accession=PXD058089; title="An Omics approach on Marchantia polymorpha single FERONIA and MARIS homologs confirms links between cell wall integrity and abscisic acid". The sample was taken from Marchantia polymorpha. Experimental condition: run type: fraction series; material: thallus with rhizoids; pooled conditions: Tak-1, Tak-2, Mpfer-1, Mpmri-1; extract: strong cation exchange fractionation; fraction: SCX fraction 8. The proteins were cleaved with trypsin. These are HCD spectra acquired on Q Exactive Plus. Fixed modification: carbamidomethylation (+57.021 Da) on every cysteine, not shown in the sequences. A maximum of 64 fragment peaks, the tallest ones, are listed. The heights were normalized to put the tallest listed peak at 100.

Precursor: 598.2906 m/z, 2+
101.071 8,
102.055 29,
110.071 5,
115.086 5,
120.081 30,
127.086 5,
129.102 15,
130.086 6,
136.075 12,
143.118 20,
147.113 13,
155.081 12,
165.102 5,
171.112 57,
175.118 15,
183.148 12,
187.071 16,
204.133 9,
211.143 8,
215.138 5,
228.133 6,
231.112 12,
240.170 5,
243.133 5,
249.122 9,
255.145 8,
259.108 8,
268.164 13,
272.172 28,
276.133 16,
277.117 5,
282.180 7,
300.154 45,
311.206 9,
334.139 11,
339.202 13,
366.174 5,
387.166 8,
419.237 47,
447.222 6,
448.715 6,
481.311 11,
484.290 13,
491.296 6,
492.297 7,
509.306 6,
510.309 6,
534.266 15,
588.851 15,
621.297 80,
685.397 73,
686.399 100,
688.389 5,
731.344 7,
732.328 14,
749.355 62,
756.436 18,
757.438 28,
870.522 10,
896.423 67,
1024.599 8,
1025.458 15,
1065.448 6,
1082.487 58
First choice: LGEFQSDFPR (near certain, 99%)
PTMs: none | Molecular formula: C54H78N14O17 | Theoretical neutral mass: 1194.5669 Da | Error: -0.2 ppm | Share of listed intensity explained: 58% | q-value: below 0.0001 | Precursor neutral mass: 1194.567 Da | Order not fixed by the main ion series: none
Fragment ions:
101.071 8 (Q immonium),
102.055 29 (E immonium),
110.071 5 (?),
115.086 5 (?),
120.081 30 (F immonium),
127.086 5 (?),
129.102 15 (?),
130.086 6 (?),
136.075 12 (?),
143.118 20 (a2),
147.113 13 (?),
155.081 12 (?),
165.102 5 (?),
171.112 57 (b2),
175.118 15 (y1),
183.148 12 (?),
187.071 16 (int GE),
204.133 9 (?),
211.143 8 (?),
215.138 5 (?),
228.133 6 (?),
231.112 12 (?),
240.170 5 (?),
243.133 5 (?),
249.122 9 (int EF-CO),
255.145 8 (y2-NH3),
259.108 8 (int EF-H2O),
268.164 13 (?),
272.172 28 (y2),
276.133 16 (int FQ),
277.117 5 (int EF),
282.180 7 (?),
300.154 45 (b3),
311.206 9 (?),
334.139 11 (int GEF),
339.202 13 (?),
366.174 5 (y6-H2O^2),
387.166 8 (?),
419.237 47 (y3),
447.222 6 (b4),
448.715 6 (y7^2),
481.311 11 (?),
484.290 13 (?),
491.296 6 (?),
492.297 7 (?),
509.306 6 (?),
510.309 6 (?),
534.266 15 (y4),
588.851 15 (?),
621.297 80 (y5),
685.397 73 (?),
686.399 100 (?),
688.389 5 (?),
731.344 7 (y6-H2O),
732.328 14 (y6-NH3),
749.355 62 (y6),
756.436 18 (?),
757.438 28 (?),
870.522 10 (?),
896.423 67 (y7),
1024.599 8 (?),
1025.458 15 (y8),
1065.448 6 (?),
1082.487 58 (y9)
Likely interfering peptide: GLGPLAPSVVQR, charge 2, m/z 597.35; its peaks: b3 228.133, b6 509.306, y6 685.397, y7 756.436